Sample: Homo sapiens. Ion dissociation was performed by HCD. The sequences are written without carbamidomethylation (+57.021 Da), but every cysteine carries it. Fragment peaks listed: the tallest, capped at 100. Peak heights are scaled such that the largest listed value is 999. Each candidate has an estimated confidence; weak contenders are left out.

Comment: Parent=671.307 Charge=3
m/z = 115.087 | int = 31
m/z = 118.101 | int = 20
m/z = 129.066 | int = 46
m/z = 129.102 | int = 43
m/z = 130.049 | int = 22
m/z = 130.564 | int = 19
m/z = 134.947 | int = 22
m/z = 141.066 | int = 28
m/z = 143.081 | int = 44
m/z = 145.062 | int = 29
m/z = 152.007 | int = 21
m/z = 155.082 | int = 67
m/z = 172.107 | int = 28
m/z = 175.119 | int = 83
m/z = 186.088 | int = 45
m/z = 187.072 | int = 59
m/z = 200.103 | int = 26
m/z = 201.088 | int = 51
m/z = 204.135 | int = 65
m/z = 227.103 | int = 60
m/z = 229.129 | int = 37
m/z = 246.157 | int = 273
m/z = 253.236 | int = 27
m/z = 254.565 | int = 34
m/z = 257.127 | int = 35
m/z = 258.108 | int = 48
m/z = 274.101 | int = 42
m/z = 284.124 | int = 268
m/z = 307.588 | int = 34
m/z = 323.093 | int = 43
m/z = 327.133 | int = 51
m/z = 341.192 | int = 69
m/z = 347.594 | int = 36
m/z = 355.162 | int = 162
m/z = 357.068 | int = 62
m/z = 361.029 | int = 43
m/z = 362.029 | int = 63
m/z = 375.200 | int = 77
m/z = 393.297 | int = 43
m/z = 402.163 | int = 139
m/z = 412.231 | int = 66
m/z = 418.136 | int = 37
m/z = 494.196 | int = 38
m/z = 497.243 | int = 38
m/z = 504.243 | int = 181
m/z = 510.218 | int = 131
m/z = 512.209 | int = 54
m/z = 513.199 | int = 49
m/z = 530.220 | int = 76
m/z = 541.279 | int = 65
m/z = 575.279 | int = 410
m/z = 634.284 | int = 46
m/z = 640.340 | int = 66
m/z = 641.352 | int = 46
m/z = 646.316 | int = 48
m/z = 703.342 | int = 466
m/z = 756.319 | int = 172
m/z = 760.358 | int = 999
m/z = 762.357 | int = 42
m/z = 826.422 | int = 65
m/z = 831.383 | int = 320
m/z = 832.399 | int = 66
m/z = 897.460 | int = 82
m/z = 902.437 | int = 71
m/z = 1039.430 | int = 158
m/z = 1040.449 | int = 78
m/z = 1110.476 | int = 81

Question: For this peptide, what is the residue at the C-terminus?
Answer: R = arginine.

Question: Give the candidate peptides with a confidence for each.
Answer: GASGEQPEPGEAAAGGAAEEAR, confident

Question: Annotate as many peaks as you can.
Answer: 115.087: int AA-CO, 129.066: b2, 143.081: int AA, 145.062: int SG, 155.082: int PG, 175.119: y1, 186.088: int AGG, 187.072: int GE, 200.103: int AAG, 201.088: int EA, 227.103: int PE, 229.129: y2-NH3, 246.157: y2, 257.127: int AAGG, 258.108: int EQ, 284.124: int EPG, 355.162: int EQP, 375.200: y3, 402.163: b5, 504.243: y4, 510.218: int PEPGE, 512.209: b6-H2O, 513.199: b6-NH3, 530.220: b6, 575.279: y5, 646.316: y6, 703.342: y7, 756.319: b8, 760.358: y8, 902.437: y10, 1039.430: b11, 1110.476: b12

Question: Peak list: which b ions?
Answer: b2, b5, b6, b8, b11 and b12.

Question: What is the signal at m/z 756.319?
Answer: The ion b8 accounts for m/z 756.319: the first 8 residues (GASGEQPE), charge 1+.

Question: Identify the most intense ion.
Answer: The peak at m/z 760.358 comes from y8, that is, the last 8 residues (GGAAEEAR), charge 1+.

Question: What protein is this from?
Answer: Golgi resident protein GCP60 (ACBD3, Q9H3P7), residues 52 to 73.